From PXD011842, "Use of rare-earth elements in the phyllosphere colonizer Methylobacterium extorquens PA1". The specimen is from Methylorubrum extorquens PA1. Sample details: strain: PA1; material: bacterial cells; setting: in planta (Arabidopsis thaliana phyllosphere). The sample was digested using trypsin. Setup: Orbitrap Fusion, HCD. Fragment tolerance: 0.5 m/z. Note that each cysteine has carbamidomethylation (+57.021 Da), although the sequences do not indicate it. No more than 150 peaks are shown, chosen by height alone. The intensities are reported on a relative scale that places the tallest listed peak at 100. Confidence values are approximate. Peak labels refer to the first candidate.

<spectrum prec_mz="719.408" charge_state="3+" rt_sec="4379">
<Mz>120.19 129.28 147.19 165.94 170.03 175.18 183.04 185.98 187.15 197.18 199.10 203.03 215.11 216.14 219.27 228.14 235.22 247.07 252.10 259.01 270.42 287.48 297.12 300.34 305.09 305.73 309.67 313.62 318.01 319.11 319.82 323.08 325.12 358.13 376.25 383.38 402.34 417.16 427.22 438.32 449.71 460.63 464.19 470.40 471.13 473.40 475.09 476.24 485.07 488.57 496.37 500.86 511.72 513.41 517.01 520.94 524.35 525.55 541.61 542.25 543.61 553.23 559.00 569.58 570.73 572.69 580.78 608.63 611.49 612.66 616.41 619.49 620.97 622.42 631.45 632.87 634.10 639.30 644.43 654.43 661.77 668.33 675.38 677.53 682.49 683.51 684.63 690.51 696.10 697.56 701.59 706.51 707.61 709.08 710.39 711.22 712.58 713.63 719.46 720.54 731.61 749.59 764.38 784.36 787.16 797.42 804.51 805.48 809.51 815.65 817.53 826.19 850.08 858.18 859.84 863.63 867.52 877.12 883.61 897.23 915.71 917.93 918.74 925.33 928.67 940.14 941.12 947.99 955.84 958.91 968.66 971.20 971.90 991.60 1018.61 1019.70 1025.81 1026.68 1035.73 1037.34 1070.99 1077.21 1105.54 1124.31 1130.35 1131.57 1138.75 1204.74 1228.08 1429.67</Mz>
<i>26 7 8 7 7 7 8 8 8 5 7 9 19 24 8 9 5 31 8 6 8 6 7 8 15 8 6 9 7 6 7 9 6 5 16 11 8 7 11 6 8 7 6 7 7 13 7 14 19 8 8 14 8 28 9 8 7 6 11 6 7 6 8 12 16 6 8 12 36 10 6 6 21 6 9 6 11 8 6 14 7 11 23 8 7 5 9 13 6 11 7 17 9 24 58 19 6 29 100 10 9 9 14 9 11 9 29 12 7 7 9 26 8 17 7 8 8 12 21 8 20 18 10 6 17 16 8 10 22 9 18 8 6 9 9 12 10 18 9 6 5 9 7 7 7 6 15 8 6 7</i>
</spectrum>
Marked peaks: 147.19 = y1 +K; 305.09 = y3 +TG; 376.25 = y4 +A; 675.38 = y7 +GEI; 804.51 = y8 +E; 1018.61 = y10 +TL; 955.84 = y19++; 247.07 = b2 +VF; 712.58 = b6; 968.66 = b9 +NAA; 485.07 = b9++; 513.41 = b10++ +G; 1138.75 = b11 +L; 611.49 = b12-H2O++; 219.27 = a2; 713.63 = prec-H2O+++; 120.19 = imm(F); 805.48 = y8 isotope
Likeliest peptide: VFVLRPNAAGLTLEGEIATGK - 99%
Molecular formula: C97H162N26O29 | Calculated monoisotopic mass: 2155.2001 Da | Intensity explained: 20% | Backbone bonds with an ion: 10 of 20 | Protein match: 40-residue YVTN family beta-propeller repeat protein (BK022_17700, A0A1S1P1U3) | Position in protein: 112-132 | Observed mass: 2155.202 Da